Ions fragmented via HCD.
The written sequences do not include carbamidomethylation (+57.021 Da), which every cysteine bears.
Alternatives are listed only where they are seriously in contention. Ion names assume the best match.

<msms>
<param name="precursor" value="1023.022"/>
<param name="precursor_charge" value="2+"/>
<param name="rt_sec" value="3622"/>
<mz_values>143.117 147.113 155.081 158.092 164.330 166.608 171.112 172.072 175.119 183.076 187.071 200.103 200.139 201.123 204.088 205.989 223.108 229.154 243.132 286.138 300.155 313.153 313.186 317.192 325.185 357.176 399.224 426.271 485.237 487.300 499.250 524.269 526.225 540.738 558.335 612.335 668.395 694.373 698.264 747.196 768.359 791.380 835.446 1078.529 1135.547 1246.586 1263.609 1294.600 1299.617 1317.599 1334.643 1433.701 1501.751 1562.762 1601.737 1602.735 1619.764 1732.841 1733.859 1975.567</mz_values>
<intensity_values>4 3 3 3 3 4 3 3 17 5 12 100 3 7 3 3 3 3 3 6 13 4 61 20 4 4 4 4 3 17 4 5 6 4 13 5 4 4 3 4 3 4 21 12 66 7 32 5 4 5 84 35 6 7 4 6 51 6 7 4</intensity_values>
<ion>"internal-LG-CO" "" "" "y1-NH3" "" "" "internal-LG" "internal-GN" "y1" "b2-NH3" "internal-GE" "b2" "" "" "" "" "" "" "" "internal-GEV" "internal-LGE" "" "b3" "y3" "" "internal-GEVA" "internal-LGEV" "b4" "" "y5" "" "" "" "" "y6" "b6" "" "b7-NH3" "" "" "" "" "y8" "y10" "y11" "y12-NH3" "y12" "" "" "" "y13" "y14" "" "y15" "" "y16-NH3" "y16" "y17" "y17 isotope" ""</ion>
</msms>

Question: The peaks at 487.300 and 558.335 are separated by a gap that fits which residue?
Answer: With a residue mass of 71.037, alanine (A) matches the gap of 71.035.

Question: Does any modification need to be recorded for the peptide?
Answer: No, none.

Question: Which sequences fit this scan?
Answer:
#1 AQLLGEVAQGNENYAGIAAR, probability 99%

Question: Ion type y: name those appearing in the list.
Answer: y1, y3, y5, y6, y8, y10, y11, y12, y13, y14, y15, y16 and y17.

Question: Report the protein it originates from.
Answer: Talin-1 (TLN1, Q9Y490), residues 1103 to 1122.